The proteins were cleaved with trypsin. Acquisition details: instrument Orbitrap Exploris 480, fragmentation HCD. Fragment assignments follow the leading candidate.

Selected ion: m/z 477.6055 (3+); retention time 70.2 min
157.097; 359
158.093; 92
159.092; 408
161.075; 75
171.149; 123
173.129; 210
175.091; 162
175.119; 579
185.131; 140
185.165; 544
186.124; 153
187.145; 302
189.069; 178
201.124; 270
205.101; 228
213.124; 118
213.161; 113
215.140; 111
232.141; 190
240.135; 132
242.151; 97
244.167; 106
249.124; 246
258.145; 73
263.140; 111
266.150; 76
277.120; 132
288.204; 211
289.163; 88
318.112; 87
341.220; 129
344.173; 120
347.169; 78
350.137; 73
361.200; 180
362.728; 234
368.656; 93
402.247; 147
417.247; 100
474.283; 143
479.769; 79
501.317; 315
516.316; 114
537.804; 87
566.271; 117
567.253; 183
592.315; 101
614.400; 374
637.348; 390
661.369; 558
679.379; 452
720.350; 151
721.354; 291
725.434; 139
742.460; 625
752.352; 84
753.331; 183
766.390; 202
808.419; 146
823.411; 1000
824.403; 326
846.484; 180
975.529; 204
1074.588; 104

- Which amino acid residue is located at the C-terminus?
  The residue is arginine (R).

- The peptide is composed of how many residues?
  Residue count: 12.

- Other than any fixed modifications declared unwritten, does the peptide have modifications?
  Yes, namely carbamidomethylation on the N-terminus.

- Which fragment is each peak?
  175.119 (y1 +R), 288.204 (y2 +L), 417.247 (y3 +E), 661.369 (y5 +PF), 846.484 (y7 +GK), 975.529 (y8 +E), 1074.588 (y9 +V), 537.804 (y9^2+), 157.097 (b1 +[Carbamidomethyl]-V), 258.145 (b2 +T), 158.093 (y1-NH3), 240.135 (b2-H2O)

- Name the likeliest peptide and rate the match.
  #1 [Carbamidomethyl]-VTVVEGKPFELR (very likely, 90%)